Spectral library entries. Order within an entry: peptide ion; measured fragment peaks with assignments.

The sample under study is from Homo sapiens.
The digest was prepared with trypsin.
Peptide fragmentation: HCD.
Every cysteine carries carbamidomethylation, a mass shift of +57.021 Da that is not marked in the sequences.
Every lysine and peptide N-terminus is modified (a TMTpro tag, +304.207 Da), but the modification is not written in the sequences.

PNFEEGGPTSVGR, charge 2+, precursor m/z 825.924
1523.718,61
1522.715,35
1519.697,49
1518.693,42
1495.717,999
1494.714,759
1493.712,489
1490.703,943
1489.703,758
1488.705,235
1478.698,185
1477.695,178
1476.695,125
1472.676,162
1471.691,70
1446.679,36
1429.662,35
1421.676,131
1419.670,92
1418.660,84
1403.651,48
1346.628,175
1302.622,37 [b10-H2O]
1249.578,87 [y12]
1232.561,57 [y12-NH3]
1135.534,157 [y11]
1035.507,216 [b7]
997.488,46
988.468,163 [y10]
978.483,104 [b6]
921.462,138 [b5]
893.469,37 [a5]
859.425,319 [y9]
841.414,46 [y9-H2O]
817.901,77
817.413,106 [parent-NH3²⁺]
816.916,57 [parent-H2O²⁺]
792.421,202 [b4]
764.427,37 [a4]
730.382,545 [y8]
673.362,82 [y7]
663.379,125 [b3]
655.299,73
635.385,64 [a3]
616.339,77 [y6]
516.311,126 [b2]
418.241,72 [y4]
331.208,40 [y3]
305.216,203 [intact tag]
268.129,47
233.182,62
232.178,37
232.140,62 [y2]
230.171,133
215.114,58 [y2-NH3]
175.119,238 [y1]
171.113,42
166.194,48
165.636,39
165.525,37
158.092,66 [y1-NH3]
136.075,35
112.087,73 [Imm-R-NH3]
110.071,43
Reliability: 0.99